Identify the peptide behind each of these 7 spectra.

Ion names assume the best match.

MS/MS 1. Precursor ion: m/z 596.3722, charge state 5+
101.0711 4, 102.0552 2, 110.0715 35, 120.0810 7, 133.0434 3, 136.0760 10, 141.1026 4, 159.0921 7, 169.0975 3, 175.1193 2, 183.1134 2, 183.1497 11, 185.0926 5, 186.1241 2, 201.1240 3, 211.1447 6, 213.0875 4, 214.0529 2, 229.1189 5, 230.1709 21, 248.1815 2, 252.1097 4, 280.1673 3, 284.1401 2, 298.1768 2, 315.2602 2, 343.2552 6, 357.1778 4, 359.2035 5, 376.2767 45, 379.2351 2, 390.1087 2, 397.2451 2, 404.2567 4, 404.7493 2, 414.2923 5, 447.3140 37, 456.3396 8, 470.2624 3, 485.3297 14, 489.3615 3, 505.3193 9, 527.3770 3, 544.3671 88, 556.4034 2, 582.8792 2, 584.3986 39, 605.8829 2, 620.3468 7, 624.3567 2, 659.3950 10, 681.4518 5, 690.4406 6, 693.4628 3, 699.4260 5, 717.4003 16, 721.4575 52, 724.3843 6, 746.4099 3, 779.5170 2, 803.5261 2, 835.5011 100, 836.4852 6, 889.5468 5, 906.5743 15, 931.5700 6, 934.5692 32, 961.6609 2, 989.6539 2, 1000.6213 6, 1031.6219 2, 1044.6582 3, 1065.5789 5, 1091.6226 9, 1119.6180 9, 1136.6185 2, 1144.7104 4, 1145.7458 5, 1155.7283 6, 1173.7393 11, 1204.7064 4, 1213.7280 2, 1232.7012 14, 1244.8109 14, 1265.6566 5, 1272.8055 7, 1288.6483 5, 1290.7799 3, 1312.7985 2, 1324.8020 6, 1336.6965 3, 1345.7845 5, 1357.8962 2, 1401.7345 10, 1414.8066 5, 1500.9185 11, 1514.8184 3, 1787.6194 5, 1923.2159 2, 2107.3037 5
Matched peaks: {"376.2767": "y1", "447.3140": "y2", "544.3671": "y3", "659.3950": "y4", "343.2552": "b1", "414.2923": "b2", "485.3297": "b3", "584.3986": "b4", "721.4575": "b5", "835.5011": "b6", "934.5692": "b7", "1031.6219": "b8", "1144.7104": "b9", "1923.2159": "b16", "2107.3037": "b18", "1213.7280": "b10-H2O", "1312.7985": "b11-H2O", "315.2602": "a1", "556.4034": "a4", "693.4628": "a5", "906.5743": "a7", "141.1026": "int. PA-CO", "169.0975": "int. PA", "183.1134": "int. LS-H2O", "183.1497": "int. PL-CO", "185.0926": "int. PS", "201.1240": "int. LS", "211.1447": "int. PL", "213.0875": "int. DP", "229.1189": "int. LD", "252.1097": "int. HN", "280.1673": "int. PLS-H2O", "298.1768": "int. PLS", "397.2451": "int. VPLS", "110.0715": "immonium H", "230.1709": "whole tag"}
ID: (+229.16)-IAAVHNVPLSVLIRPLPSVLDPAK(+229.16) (0.99)

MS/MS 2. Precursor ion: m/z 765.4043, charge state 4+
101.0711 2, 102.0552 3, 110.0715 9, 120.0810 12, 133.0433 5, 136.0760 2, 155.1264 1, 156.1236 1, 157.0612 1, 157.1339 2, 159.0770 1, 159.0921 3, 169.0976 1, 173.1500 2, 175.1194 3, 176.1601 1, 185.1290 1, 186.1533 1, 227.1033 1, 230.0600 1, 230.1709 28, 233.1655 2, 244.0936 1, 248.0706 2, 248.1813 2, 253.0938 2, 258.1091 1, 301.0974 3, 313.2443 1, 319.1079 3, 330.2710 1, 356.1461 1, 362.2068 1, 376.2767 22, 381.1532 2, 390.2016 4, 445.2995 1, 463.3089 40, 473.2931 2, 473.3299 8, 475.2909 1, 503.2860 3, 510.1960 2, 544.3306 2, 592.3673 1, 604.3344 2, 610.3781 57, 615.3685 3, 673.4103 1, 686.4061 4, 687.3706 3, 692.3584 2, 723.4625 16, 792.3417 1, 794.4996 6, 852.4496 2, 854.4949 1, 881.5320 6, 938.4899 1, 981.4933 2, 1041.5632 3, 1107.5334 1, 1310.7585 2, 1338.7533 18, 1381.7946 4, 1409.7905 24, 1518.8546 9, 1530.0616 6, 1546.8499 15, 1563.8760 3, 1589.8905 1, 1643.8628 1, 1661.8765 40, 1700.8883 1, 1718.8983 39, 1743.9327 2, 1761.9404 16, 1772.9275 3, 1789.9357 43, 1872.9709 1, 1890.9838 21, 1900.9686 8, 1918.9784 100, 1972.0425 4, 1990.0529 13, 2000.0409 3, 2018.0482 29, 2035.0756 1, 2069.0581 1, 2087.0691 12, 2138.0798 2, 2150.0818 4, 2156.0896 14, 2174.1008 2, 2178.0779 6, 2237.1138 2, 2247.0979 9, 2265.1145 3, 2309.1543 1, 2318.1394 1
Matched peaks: {"376.2767": "y1", "463.3089": "y2", "610.3781": "y3", "723.4625": "y4", "794.4996": "y5", "881.5320": "y6", "1041.5632": "y7", "390.2016": "b1", "503.2860": "b2", "604.3344": "b3", "852.4496": "b5", "981.4933": "b6", "1338.7533": "b7", "1409.7905": "b8", "1546.8499": "b9", "1661.8765": "b10", "1718.8983": "b11", "1789.9357": "b12", "1918.9784": "b13", "2018.0482": "b14", "2178.0779": "b15", "2265.1145": "b16", "445.2995": "y2-H2O", "592.3673": "y3-H2O", "687.3706": "b4-H2O", "1643.8628": "b10-H2O", "1700.8883": "b11-H2O", "1900.9686": "b13-H2O", "2000.0409": "b14-H2O", "2247.0979": "b16-H2O", "2318.1394": "b17-H2O", "362.2068": "a1", "475.2909": "a2", "1310.7585": "a7", "1381.7946": "a8", "1518.8546": "a9", "1761.9404": "a12", "1890.9838": "a13", "1990.0529": "a14", "2150.0818": "a15", "2237.1138": "a16", "157.1339": "int. AI-CO", "159.0770": "int. SA", "185.1290": "int. AI", "230.0600": "int. C(+57.02)S-H2O", "244.0936": "int. DGA", "248.0706": "int. C(+57.02)S", "253.0938": "int. HD", "258.1091": "int. GAE", "301.0974": "int. C(+57.02)SA-H2O", "319.1079": "int. C(+57.02)SA", "381.1532": "int. AHDG", "102.0552": "immonium E", "110.0715": "immonium H", "120.0810": "immonium F", "133.0433": "immonium C(cam)", "230.1709": "whole tag"}
ID: (+229.16)-C(+57.02)ITTFEK(+229.16)AHDGAEVC(+57.02)SAIFSK(+229.16) (0.99)

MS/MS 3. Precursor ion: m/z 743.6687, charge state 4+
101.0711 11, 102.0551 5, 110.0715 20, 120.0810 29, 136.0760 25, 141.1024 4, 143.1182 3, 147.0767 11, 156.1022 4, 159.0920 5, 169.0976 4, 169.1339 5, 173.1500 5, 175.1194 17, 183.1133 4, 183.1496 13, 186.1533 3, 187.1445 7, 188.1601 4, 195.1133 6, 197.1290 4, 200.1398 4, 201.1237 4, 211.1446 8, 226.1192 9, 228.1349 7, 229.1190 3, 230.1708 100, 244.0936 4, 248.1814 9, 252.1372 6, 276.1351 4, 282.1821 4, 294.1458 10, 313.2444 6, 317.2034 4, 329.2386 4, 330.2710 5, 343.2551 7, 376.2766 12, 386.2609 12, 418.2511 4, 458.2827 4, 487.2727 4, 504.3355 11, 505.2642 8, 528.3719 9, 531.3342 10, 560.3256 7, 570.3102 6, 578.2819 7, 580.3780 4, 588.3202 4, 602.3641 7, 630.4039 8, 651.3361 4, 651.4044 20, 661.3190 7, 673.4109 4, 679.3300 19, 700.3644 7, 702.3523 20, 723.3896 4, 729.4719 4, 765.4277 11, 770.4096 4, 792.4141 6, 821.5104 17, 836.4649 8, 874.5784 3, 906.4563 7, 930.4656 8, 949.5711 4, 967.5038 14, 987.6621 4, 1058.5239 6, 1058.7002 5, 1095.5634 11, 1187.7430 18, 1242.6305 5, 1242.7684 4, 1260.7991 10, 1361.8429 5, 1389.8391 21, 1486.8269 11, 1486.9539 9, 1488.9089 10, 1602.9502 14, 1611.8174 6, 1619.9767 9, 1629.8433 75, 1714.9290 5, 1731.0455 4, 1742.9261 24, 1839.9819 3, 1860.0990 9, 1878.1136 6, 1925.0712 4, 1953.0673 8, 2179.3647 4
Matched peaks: {"147.0767": "y1", "294.1458": "y2", "651.4044": "y3", "821.5104": "y5", "949.5711": "y6", "317.2034": "b1", "418.2511": "b2", "578.2819": "b3", "679.3300": "b4", "792.4141": "b5", "906.4563": "b6", "276.1351": "y2-H2O", "661.3190": "b4-H2O", "1611.8174": "b10-NH3", "651.3361": "a4", "101.0711": "immonium Q", "120.0810": "immonium F", "136.0760": "immonium Y", "230.1708": "whole tag"}
ID: (+229.16)-STC(+57.02)TINYSK(+229.16)DLPLAQGIK(+229.16)FQ (0.99)

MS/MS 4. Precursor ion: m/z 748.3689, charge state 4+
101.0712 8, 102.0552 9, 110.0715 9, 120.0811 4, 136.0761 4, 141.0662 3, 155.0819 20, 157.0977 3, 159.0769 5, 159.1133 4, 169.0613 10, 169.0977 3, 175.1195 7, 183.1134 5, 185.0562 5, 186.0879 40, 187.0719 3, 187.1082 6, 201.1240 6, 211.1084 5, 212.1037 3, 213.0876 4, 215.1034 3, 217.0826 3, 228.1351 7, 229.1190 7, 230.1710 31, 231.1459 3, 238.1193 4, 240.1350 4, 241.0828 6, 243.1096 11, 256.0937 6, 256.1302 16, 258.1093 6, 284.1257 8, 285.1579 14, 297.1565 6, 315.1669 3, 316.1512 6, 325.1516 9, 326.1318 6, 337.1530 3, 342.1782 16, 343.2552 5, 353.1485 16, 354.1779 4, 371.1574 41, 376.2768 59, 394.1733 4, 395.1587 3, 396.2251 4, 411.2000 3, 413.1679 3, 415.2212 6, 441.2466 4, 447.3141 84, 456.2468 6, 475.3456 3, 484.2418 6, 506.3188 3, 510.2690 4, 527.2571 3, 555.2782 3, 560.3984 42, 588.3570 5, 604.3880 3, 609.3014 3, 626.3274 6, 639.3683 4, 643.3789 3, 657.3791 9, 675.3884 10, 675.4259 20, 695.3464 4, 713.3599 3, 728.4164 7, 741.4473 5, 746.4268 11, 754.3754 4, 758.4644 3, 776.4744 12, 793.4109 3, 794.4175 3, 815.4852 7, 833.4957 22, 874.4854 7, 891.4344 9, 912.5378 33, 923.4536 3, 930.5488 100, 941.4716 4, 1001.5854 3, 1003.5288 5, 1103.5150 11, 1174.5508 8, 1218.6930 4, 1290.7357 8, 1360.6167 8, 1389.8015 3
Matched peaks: {"175.1195": "y1", "754.3754": "y6", "891.4344": "y7", "1103.5150": "y9", "1174.5508": "y10", "1360.6167": "y12", "343.2552": "b1", "588.3570": "b4", "675.3884": "b5", "746.4268": "b6", "874.4854": "b7", "1003.5288": "b8", "657.3791": "b5-H2O", "728.4164": "b6-H2O", "101.0712": "immonium Q", "102.0552": "immonium E", "110.0715": "immonium H", "136.0761": "immonium Y", "230.1710": "whole tag"}
ID: (+229.16)-LTGSSAQEEASGVALGEAPDHSYESLR (0.90)

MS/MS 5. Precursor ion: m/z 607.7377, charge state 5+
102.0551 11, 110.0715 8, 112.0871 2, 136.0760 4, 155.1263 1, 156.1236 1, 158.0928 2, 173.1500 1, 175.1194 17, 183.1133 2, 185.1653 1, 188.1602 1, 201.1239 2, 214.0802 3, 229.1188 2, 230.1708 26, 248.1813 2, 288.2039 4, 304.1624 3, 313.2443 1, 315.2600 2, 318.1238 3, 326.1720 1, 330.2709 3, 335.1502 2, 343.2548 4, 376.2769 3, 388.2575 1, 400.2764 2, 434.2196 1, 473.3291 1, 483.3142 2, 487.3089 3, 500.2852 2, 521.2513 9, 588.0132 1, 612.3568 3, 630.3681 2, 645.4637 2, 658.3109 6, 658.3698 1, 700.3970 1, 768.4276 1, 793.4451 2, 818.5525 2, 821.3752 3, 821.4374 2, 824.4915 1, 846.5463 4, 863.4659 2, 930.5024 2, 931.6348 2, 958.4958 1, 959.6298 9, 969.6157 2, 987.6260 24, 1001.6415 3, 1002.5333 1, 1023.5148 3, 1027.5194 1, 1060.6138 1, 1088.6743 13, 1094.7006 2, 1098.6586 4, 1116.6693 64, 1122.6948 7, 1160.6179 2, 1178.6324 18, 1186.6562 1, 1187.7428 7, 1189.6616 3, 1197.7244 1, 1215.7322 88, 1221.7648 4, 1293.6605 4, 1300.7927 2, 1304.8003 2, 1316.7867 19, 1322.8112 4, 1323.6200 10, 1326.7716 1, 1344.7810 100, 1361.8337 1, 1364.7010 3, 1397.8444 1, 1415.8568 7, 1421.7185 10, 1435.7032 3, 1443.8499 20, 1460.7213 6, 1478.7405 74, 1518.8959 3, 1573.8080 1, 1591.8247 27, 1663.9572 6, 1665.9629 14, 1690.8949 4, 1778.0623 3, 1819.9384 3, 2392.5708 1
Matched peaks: {"175.1194": "y1", "335.1502": "y2", "434.2196": "y3", "521.2513": "y4", "658.3109": "y5", "821.3752": "y6", "1178.6324": "y7", "1293.6605": "y8", "1364.7010": "y9", "1421.7185": "y10", "1478.7405": "y11", "1591.8247": "y12", "1690.8949": "y13", "1819.9384": "y14", "343.2548": "b1", "400.2764": "b2", "630.3681": "b4", "987.6260": "b5", "1116.6693": "b6", "1215.7322": "b7", "1344.7810": "b8", "1443.8499": "b9", "158.0928": "y1-NH3", "318.1238": "y2-NH3", "1160.6179": "y7-H2O", "1460.7213": "y11-H2O", "1573.8080": "y12-H2O", "483.3142": "b3-H2O", "612.3568": "b4-H2O", "969.6157": "b5-H2O", "1098.6586": "b6-H2O", "1197.7244": "b7-H2O", "1326.7716": "b8-H2O", "315.2600": "a1", "473.3291": "a3", "959.6298": "a5", "1088.6743": "a6", "1187.7428": "a7", "1316.7867": "a8", "1415.8568": "a9", "201.1239": "int. EV-CO", "229.1188": "int. EV", "487.3089": "int. EK(+229.16)", "102.0551": "immonium E", "110.0715": "immonium H", "112.0871": "immonium R-NH3", "136.0760": "immonium Y", "230.1708": "whole tag"}
ID: (+229.16)-LGTEK(+229.16)EVEVIGGADK(+229.16)YHSVC(+57.02)R (0.99)

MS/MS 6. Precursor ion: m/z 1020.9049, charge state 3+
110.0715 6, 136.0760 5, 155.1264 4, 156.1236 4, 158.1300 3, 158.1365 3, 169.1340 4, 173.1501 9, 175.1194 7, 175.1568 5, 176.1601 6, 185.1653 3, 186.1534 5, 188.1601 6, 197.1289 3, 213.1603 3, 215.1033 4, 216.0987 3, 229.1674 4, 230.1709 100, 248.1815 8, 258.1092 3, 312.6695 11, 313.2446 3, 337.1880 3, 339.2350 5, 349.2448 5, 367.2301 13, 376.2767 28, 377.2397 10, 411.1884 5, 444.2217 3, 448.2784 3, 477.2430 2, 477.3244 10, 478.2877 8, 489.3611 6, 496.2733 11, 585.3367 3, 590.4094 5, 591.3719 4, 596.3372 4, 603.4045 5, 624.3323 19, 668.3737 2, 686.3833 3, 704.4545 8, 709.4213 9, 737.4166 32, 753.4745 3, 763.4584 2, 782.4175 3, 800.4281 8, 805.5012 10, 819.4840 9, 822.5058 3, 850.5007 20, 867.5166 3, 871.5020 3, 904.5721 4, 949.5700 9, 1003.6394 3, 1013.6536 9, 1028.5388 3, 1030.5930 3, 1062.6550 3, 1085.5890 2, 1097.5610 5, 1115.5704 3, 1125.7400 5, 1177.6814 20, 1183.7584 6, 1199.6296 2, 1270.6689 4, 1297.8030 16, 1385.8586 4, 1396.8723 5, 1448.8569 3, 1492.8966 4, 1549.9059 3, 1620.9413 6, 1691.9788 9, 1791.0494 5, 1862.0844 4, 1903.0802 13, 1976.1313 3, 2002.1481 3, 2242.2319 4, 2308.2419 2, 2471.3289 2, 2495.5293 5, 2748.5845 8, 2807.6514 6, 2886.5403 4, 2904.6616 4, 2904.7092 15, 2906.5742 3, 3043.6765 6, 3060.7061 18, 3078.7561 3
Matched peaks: {"376.2767": "y1", "477.3244": "y2", "590.4094": "y3", "753.4745": "y4", "867.5166": "y5", "1085.5890": "y7", "1199.6296": "y8", "1270.6689": "y9", "2242.2319": "y17", "377.2397": "b1", "478.2877": "b2", "591.3719": "b3", "704.4545": "b4", "819.4840": "b5", "1448.8569": "b9", "1549.9059": "b10", "1620.9413": "b11", "1691.9788": "b12", "1791.0494": "b13", "1862.0844": "b14", "1976.1313": "b15", "2308.2419": "b18", "2471.3289": "b19", "349.2448": "a1", "3060.7061": "parent", "136.0760": "immonium Y", "230.1709": "whole tag"}
ID: (+229.16)-FTILDSQGK(+229.16)TAAVANSMNYLTK(+229.16) (0.99)

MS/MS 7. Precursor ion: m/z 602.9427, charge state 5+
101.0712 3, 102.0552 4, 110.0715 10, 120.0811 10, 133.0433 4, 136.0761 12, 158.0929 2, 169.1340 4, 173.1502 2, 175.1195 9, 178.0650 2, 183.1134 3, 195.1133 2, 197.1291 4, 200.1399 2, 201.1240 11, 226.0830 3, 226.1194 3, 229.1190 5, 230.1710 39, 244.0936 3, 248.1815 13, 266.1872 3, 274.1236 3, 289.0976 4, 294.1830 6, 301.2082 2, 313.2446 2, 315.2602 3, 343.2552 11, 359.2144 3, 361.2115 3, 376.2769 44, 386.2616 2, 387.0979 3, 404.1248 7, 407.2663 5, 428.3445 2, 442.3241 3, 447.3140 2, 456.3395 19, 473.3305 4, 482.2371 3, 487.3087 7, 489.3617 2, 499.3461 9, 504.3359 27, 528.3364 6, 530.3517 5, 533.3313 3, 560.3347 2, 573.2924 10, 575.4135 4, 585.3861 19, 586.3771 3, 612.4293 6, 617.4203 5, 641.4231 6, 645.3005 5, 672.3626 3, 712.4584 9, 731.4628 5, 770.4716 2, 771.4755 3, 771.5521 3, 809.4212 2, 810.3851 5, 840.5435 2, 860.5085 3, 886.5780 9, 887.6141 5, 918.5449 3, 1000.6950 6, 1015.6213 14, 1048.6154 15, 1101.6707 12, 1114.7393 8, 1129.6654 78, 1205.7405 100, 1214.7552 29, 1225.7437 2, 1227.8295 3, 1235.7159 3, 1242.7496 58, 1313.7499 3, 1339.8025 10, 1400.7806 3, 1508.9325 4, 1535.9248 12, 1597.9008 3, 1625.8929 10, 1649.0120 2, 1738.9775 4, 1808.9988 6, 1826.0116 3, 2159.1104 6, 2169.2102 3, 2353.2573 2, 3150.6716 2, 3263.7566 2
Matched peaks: {"376.2769": "y1", "504.3359": "y2", "617.4203": "y3", "731.4628": "y4", "860.5085": "y5", "301.2082": "b1", "771.5521": "b3", "886.5780": "b4", "1015.6213": "b5", "1129.6654": "b6", "1242.7496": "b7", "1339.8025": "b8", "1535.9248": "b10", "1649.0120": "b11", "487.3087": "y2-NH3", "1101.6707": "a6", "1214.7552": "a7", "294.1830": "int. PPV", "404.1248": "int. C(+57.02)QD", "407.2663": "int. LPPV", "586.3771": "int. LK(+229.16)D", "101.0712": "immonium Q", "102.0552": "immonium E", "133.0433": "immonium C(cam)", "230.1710": "whole tag"}
ID: (+229.16)-ALK(+229.16)DENLPPVIC(+57.02)QDVENLQK(+229.16) (0.99)

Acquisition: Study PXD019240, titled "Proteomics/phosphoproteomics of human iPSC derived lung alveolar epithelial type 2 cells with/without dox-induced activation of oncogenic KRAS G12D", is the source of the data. The origin of the sample is Homo sapiens. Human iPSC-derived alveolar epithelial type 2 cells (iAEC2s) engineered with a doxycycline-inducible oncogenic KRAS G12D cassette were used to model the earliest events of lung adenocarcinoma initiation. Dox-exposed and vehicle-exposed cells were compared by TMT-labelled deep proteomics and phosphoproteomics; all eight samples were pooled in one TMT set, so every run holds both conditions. Cleaved with trypsin. Data were collected on Q Exactive HF-X. Processing: isotope clusters collapsed and converted to charge 1; other peaks left as measured.